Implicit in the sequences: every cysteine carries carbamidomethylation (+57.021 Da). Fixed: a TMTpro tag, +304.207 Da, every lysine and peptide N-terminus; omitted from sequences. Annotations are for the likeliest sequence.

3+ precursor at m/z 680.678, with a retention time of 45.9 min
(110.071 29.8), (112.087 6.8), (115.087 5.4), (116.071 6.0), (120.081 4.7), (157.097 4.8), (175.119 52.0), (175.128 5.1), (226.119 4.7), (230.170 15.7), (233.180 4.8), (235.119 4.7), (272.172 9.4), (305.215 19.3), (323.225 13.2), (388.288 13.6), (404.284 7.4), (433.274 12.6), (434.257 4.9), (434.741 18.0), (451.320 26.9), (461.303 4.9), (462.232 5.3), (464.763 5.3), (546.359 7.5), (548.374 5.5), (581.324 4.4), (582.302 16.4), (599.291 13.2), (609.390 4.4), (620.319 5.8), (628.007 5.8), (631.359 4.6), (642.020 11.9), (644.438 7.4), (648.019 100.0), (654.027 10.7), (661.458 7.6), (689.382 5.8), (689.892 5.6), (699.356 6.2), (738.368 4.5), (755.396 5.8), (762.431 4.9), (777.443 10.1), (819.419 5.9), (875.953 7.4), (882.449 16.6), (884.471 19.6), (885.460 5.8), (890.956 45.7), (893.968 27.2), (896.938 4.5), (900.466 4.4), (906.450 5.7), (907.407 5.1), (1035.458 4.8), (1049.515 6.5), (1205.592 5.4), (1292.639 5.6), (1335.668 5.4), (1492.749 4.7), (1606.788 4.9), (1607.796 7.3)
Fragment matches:
  175.119 y1 +R
  462.232 y4 +TAD
  599.291 y5 +H
  755.396 y6 +R
  434.741 y7(2+) +I
  433.274 b1 +Q
  546.359 b2 +L
  777.443 b5 +SSG
  875.953 b13(2+)
  738.368 y6-17
  884.471 b14-98(2+)
  648.019 parent-98(3+)
  110.071 immonium H
  112.087 immonium R-17
  305.215 intact tag
Proposed peptide: QLSSGVS(ph)EIRHTADR - 0.65 or QLS(ph)SGVSEIRHTADR - 0.20 or QLSS(ph)GVSEIRHTADR - 0.15
From protein: Heat shock protein beta-1 (HSPB1, P04792) | Organism: Homo sapiens

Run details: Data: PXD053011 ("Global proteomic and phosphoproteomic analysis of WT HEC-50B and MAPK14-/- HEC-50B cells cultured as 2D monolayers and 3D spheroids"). The sample originates from Homo sapiens. Experimental condition: strain: HEC-50B; material: cells; time: 12 days culture; extract: phosphopeptides (Fe-NTA enrichment); mixed conditions: wild type and MAPK14 knockout, 2D monolayer and 3D spheroid; fraction: 4. For digestion, trypsin was used. Mass spectrometer: Orbitrap Exploris 480. Fragmentation method: HCD.